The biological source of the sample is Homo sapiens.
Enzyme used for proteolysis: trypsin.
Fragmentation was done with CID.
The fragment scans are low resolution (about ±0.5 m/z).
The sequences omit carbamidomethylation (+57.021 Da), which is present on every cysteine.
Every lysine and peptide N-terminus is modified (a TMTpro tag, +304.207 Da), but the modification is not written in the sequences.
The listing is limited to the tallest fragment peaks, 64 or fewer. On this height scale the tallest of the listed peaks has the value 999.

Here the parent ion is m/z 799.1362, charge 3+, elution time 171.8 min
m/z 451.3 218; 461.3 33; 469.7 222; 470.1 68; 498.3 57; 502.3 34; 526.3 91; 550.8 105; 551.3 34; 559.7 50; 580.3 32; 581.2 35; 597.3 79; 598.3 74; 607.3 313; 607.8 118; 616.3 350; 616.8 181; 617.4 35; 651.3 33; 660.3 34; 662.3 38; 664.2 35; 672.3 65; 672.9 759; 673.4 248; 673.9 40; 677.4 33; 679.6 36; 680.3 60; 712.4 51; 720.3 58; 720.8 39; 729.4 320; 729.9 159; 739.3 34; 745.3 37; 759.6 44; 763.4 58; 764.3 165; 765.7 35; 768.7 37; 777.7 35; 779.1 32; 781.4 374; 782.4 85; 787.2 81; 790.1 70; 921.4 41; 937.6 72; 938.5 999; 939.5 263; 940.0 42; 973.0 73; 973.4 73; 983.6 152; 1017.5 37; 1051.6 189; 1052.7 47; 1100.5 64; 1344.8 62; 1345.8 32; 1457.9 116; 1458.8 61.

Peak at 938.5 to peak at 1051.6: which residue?
For a gap of 113.1, the match is leucine or isoleucine (L/I), with residue mass 113.1.

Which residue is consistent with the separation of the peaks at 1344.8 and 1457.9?
The observed gap, 113.1, agrees with the residue mass of leucine or isoleucine (L/I), 113.1.

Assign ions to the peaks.
y5	938.5
b9++	672.9
b8++	616.3
b10++	729.4
b8-H2O++	607.3
y5 13C	939.5
y5++	469.7
y1	451.3
y6	1051.6
b10	1457.9
b7-H2O++	550.8
y6++	526.3
b14++	973.0
b9	1344.8
b10 13C	1458.8
y3	712.4
y6 13C	1052.7
y5-NH3	921.4
b6	1017.5
b9 13C	1345.8

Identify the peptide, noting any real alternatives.
ILEEIDTLILPENFK (confidence 99%)

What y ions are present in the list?
y1, y3, y5 and y6.